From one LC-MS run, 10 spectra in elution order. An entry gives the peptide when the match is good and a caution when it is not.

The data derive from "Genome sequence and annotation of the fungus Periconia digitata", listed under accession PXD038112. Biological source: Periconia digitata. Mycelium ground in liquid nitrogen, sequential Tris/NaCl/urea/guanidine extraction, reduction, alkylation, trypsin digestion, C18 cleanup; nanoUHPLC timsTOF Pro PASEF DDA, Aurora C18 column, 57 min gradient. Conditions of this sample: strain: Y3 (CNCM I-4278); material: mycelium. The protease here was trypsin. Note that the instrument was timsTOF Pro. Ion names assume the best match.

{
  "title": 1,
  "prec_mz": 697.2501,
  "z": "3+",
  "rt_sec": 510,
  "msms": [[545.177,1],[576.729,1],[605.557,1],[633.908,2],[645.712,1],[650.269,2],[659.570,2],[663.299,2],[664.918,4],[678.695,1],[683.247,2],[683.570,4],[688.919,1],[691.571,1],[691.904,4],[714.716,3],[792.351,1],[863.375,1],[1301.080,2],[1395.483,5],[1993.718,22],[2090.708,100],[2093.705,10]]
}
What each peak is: no ion series assigned
Candidate sequences: unknown

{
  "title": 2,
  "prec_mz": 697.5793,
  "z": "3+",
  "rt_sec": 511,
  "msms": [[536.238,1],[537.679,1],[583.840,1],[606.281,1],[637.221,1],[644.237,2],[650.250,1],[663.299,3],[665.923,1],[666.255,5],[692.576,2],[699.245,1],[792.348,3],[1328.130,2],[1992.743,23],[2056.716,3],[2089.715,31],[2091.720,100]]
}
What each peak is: no ion series assigned
Candidate sequences: not identified

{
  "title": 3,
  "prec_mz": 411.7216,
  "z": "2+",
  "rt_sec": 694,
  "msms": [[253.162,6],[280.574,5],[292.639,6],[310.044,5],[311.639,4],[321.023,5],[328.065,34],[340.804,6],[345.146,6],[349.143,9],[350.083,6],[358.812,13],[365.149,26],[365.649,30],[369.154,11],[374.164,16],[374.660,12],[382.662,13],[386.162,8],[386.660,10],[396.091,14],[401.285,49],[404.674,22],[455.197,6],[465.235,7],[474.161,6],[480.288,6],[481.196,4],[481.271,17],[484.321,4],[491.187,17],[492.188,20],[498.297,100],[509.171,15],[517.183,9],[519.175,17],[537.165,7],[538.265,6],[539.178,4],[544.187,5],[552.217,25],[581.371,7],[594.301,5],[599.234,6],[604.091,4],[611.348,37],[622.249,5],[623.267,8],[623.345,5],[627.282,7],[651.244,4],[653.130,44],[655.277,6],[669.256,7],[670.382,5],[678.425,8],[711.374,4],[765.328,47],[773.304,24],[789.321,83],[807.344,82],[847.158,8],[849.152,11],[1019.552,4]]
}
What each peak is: no ion series assigned
Candidate sequences: unassigned

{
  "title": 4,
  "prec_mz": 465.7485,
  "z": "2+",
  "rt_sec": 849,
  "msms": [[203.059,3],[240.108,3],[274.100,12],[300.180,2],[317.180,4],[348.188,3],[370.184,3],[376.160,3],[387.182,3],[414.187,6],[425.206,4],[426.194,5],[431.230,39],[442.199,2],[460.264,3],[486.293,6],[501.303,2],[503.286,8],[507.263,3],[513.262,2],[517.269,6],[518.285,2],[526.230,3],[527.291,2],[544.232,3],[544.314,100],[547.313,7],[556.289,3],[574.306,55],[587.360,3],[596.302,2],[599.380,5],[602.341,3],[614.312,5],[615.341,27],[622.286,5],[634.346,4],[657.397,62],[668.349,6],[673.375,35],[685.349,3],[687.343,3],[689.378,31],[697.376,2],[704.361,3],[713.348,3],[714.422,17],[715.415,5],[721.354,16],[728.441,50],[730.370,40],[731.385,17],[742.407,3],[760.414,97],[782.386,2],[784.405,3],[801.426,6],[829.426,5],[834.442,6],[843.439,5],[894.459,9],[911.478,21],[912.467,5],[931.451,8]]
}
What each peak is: y4+ = 431.230; y5+ +I = 544.314; y6+ +L = 657.397; y7+ +A = 728.441; b3+ +SDA = 274.100; b4+ +L = 387.182; b6+ +IN = 614.312; b7+ +A = 685.349; y5-NH3+ = 527.291; b6-H2O+ = 596.302
Candidate sequences: {"SDALINAAR": "90%"}

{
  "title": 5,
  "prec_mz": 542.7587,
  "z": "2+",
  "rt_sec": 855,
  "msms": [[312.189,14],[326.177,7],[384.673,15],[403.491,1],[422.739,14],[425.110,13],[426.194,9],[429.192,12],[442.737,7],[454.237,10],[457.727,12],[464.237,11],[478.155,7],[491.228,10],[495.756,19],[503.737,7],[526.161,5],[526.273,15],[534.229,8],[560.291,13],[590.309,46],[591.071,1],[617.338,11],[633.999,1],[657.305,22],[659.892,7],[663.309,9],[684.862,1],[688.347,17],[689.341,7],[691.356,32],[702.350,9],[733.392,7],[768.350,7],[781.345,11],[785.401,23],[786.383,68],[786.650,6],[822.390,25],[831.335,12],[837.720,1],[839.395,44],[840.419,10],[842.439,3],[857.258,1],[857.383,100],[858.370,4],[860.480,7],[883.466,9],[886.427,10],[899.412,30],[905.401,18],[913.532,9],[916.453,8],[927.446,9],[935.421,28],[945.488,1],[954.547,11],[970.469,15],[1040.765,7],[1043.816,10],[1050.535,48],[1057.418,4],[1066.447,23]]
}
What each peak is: y4+ = 526.273; y5+ +M = 657.305; y7+ +AE = 857.383; y7++ = 429.192; y8+ +I = 970.469; y6-H2O+ = 768.350; y6-H2O++ = 384.673
Candidate sequences: {"NIAEMVDHR": "30%", "none of these": "70%"}

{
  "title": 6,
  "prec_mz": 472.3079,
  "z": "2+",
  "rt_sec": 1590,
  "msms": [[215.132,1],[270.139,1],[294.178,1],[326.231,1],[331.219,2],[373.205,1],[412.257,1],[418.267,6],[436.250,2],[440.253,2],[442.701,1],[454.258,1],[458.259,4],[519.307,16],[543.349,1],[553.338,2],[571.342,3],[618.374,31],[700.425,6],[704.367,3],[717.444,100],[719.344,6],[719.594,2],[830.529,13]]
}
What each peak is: no ion series assigned
Candidate sequences: unknown

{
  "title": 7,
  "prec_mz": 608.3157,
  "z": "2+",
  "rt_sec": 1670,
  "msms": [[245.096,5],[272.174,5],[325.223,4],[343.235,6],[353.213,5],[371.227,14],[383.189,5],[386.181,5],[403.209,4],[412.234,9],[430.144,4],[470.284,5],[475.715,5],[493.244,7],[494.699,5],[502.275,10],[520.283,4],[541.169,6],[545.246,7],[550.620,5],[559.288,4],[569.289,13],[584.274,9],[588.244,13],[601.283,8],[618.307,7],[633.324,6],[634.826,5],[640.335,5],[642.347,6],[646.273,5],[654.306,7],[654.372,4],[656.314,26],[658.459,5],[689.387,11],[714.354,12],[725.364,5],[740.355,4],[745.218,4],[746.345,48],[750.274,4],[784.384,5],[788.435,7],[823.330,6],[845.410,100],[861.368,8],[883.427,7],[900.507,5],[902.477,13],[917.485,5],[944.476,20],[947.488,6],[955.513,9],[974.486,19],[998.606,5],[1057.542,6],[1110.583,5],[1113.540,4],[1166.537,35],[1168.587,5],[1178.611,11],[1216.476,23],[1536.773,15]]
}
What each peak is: y3+ +PMR = 403.209; y4+ +V = 502.275; y6+ +ED = 746.345; y7+ +V = 845.410; y8+ +V = 944.476; b4+ = 371.227; b7+ +VED = 714.354; y3-NH3+ = 386.181; y9-H2O++ = 520.283; b4-H2O+ = 353.213
Candidate sequences: {"ASLVVEDVPMR": "90%"}

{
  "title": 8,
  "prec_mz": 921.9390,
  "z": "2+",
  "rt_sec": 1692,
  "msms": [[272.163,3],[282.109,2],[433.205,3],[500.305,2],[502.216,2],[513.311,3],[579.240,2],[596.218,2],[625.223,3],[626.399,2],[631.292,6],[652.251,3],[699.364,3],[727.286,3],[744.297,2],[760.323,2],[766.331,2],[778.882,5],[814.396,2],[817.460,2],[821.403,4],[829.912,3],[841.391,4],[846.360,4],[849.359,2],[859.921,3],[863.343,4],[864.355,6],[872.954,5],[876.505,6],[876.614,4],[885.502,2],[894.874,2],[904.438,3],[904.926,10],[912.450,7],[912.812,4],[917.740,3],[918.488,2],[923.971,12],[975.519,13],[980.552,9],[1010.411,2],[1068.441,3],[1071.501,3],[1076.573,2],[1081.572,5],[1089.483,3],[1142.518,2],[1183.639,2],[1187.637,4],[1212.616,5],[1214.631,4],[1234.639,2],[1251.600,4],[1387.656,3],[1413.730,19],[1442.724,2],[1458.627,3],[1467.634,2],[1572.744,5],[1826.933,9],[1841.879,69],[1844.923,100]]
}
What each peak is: y4+ = 513.311; y5+ +L = 626.399; y8+ +PQE = 980.552; y9+ +T = 1081.572; y10+ +M = 1212.616; y12+ +TE = 1442.724; b5+ = 502.216; b8+ +EMT = 863.343; b13+ = 1458.627; b7-H2O+ = 744.297
Candidate sequences: {"NASQTEMTPQELQLPR": "75%", "none of these": "25%"}

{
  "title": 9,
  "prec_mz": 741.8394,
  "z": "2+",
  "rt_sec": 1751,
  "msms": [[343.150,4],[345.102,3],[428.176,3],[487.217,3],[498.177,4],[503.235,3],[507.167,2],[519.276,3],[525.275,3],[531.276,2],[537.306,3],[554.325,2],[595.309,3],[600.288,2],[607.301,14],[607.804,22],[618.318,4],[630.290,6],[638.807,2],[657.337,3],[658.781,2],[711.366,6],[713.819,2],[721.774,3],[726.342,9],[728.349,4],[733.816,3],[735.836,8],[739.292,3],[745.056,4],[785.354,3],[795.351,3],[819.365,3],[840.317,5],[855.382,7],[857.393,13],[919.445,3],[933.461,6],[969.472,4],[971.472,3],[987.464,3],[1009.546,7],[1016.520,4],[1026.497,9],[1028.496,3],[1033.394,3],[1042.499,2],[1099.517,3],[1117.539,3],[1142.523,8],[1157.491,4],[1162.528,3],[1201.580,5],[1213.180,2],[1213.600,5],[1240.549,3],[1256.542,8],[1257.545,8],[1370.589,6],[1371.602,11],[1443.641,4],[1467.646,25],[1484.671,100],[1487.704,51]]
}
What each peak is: no ion series assigned
Candidate sequences: unassigned

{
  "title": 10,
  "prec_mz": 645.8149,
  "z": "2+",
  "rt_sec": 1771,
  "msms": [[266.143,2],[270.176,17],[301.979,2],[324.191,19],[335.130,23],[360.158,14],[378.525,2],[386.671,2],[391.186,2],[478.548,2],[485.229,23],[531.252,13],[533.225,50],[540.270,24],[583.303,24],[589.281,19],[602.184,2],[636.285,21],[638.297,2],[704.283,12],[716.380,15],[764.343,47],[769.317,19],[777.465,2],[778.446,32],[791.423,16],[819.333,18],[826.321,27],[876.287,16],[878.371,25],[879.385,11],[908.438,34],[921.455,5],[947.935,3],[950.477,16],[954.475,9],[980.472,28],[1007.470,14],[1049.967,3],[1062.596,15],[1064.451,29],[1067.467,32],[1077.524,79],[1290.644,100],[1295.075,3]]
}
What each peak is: no ion series assigned
Candidate sequences: unassigned